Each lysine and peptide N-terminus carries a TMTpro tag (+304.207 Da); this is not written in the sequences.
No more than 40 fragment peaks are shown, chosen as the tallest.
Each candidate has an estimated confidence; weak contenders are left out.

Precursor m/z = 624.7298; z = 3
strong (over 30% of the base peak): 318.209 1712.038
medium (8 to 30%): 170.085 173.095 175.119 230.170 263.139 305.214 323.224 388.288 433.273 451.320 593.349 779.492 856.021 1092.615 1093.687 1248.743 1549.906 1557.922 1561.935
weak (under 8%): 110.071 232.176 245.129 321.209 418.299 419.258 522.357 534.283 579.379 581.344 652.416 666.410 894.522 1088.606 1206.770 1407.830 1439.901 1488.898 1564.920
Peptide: QLKDLSQK 99%
PTMs: only the fixed ones
Molecular formula: C65[13C]21H149N15[15N]6O23
Mass error: +0.7 ppm
Intensity explained: 20%
Cleavages seen: 6 of 7
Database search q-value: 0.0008
Precursor neutral mass: 1871.168 Da
Order not fixed by the main ion series: L2-K3
Fragment matches:
ion	m/z
cleaved tag	305.21
b1	433.27
y1	451.32
y2	579.38
y3	666.41
y4	779.49
y5	894.52
b4	1093.69
b5	1206.77
y7	1439.90

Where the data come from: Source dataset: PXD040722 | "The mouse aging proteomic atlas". Sample: Mus musculus. Experimental condition: strain: C57BL/6J; genotype: wild type; mixed in run: ages 6, 15, 24 and 30 months. Proteins were digested with trypsin. Run on Orbitrap Fusion Lumos.